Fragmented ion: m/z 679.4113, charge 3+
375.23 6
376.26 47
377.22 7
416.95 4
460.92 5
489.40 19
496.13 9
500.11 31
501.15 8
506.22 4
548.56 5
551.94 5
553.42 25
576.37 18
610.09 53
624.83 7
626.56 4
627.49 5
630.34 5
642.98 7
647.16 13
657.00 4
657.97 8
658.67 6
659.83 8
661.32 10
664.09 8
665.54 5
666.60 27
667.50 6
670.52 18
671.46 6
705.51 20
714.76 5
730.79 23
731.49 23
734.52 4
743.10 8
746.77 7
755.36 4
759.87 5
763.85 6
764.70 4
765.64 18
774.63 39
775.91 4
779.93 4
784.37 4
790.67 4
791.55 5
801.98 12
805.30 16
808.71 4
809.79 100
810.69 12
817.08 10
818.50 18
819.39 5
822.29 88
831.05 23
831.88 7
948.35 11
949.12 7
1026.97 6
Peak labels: 610.09 = b9++, 376.26 = y1, 774.63 = b12++, 666.60 = b10++, 553.42 = b8++, 831.05 = b13++ or y13-H2O++, 730.79 = b11++, 705.51 = y4, 489.40 = y2, 765.64 = b12-H2O++, 818.50 = y5, 576.37 = y3, 377.22 = y1 M+1, 819.39 = y5 M+1
Suggested sequence: (tmt)-QHQVVVANILESIK(tmt)
Probability: 99%
Modified residues: a TMT 6/10/11-plex tag on the N-terminus and a TMT 6/10/11-plex tag on K14; Formula: C86[13C]8H160N22[15N]2O25; Precursor error: -3.7 ppm; Protein's organism: Rattus norvegicus; Observed mass: 2035.212 Da; Order not shown by the fragments: Q1-N8

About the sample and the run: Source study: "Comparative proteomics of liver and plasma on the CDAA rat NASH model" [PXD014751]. Source organism: Rattus norvegicus. The sample: strain: Han Wistar (RjHan:WI); time: 12 weeks on diet; diet: CDAA and CSAA animals mixed in one TMT plex. Digested with trypsin. These are CID spectra acquired on Orbitrap Fusion Lumos. The fragment scans are low resolution (about ±0.5 m/z).